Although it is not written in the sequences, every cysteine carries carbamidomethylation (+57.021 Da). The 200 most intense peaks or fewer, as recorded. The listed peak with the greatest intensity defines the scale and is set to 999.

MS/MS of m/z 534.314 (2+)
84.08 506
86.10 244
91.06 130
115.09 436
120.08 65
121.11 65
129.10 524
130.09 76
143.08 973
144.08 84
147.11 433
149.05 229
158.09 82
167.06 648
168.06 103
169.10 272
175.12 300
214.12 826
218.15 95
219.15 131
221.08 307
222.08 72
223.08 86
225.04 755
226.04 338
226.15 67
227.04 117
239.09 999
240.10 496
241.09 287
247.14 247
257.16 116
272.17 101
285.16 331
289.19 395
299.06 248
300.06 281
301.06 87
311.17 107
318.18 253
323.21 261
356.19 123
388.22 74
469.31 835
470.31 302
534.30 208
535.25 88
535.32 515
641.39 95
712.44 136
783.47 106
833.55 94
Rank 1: AAAAAATAPPKK, probability 99%
Share of listed intensity explained: 42%; Bond coverage: 7 of 11; Measured neutral mass: 1066.613 Da
Fragment annotation: 143.08 b2, 469.31 y4, 214.12 b3, 129.10 y1-H2O, 84.08 imm K-NH3, 115.09 a2, 147.11 y1, 285.16 b4, 470.31 y4 iso1, 323.21 internal PPK, 712.44 y7, 356.19 b5, 257.16 a4, 783.47 y8, 641.39 y6, 144.08 b2 iso1, 130.09 y1-NH3

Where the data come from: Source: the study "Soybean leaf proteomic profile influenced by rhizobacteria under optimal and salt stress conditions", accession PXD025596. Taxonomy: Glycine max. Soybean seeds were inoculated with the rhizobacteria Rhizobium sp. SL42, Hydrogenophaga sp. SL48, or both, with or without Bradyrhizobium japonicum, and grown under optimal or 150 mM NaCl conditions. Leaf proteomes were compared between inoculated and control plants to study growth promotion and salt stress responses. The sample: material: leaf; setting: growth chamber, vermiculite; time: 28 days after planting. Proteins were proteolysed with trypsin. The instrument was Q Exactive HF.